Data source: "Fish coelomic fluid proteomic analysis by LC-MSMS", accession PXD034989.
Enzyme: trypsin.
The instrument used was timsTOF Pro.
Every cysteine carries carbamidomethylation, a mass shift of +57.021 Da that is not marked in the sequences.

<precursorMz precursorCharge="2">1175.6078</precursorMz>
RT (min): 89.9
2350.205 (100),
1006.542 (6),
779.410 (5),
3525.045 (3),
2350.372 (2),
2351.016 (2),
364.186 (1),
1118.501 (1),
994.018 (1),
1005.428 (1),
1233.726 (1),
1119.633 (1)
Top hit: TYVYNYEALLLGGLPHEGLAR as its M+1 isotope, toss-up
Neutral mass: 2349.201 Da (M+1 peak)
Peak labels:
y7 779.410
y10 1006.542
y11 1119.633
b3 364.186